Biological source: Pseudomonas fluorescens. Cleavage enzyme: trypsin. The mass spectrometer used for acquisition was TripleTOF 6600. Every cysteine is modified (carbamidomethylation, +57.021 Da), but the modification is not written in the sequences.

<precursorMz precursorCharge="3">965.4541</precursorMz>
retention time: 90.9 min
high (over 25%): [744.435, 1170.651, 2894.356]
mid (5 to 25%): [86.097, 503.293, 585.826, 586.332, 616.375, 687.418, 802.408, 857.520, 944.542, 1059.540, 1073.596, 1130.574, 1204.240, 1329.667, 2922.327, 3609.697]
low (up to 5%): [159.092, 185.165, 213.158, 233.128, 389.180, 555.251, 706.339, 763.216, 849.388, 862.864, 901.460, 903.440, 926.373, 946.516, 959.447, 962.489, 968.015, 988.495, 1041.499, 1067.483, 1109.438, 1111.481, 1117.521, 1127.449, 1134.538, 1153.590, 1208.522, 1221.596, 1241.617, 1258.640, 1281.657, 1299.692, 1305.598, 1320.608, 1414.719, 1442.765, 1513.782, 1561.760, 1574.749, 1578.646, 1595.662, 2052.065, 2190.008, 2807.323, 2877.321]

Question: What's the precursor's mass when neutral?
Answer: (m/z − 1.00728) × 3 = 2893.340 Da.

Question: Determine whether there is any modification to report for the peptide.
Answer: None to report.

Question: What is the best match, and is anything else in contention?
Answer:
* QKVWCFLGDGECDEPESLGAISLAGR [firm, 99%]

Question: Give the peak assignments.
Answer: 86.10 = immonium L/I | 159.09 = immonium W | 503.29 = y5 | 585.83 = y12(2+) | 616.38 = y6 | 687.42 = y7 | 744.44 = y8 | 857.52 = y9 | 862.86 = b14(2+) | 944.54 = y10 | 959.45 = prec-18(3+) | 962.49 = b7 | 1073.60 = y11 | 1117.52 = b9-17 | 1134.54 = b9 | 1170.65 = y12 | 1299.69 = y13 | 1320.61 = b11 | 1414.72 = y14 | 1574.75 = y15 | 1578.65 = b13-17 | 1595.66 = b13 | 2894.36 = prec

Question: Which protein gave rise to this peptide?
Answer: Pyruvate dehydrogenase E1 component (SAMN04488487_2609, A0ABY1TB52), residues 217 to 242 (not unique: other genes encoding it, 7).

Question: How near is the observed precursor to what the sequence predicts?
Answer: A theoretical m/z of 965.4531 puts the error at +1.0 ppm.